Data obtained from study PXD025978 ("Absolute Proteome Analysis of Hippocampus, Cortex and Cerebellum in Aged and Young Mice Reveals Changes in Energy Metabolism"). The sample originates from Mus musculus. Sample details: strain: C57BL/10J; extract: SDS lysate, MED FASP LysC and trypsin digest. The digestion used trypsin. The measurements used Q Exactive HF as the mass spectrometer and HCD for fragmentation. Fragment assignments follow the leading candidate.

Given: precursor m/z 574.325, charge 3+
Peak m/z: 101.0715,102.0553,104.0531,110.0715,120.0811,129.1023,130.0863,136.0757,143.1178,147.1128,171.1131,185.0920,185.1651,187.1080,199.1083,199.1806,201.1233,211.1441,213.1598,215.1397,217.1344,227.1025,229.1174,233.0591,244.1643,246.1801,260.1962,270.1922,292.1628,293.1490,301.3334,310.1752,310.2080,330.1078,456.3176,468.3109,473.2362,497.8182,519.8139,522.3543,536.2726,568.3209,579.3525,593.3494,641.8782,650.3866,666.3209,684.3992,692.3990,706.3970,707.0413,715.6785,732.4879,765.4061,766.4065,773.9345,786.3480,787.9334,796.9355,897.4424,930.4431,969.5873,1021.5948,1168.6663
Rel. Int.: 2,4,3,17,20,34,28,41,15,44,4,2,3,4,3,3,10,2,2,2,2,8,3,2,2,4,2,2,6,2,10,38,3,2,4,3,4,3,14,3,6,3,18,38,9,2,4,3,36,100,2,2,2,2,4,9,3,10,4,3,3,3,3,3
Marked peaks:
- 147.1128: y1
- 310.1752: y2
- 536.2726: y4
- 786.3480: y6
- 270.1922: b2
- 468.3109: b8²⁺
- 519.8139: b9²⁺
- 593.3494: b10²⁺
- 641.8782: b11²⁺
- 706.3970: b12²⁺
- 787.9334: b13²⁺
- 129.1023: y1-H2O
- 130.0863: y1-NH3
- 292.1628: y2-H2O
- 293.1490: y2-NH3
- 522.3543: b4-NH3
- 310.2080: b5-NH3²⁺
- 732.4879: b6-NH3
- 1021.5948: b9-NH3
- 1168.6663: b10-NH3
- 568.3209: parent-H2O³⁺
- 187.1080: int SV
- 199.1083: int PE-CO
- 201.1233: int LS
- 211.1441: int IP
- 227.1025: int PE
- 102.0553: imm(E)
- 120.0811: imm(F)
- 136.0757: imm(Y)
ID: IRRIPLSVCFPEYK
How sure: confident
Share of listed intensity explained: 71%
Protein match: Guanine nucleotide-binding protein G(z) subunit alpha (Gnaz, O70443)
Location: 279-292
Species: Mus musculus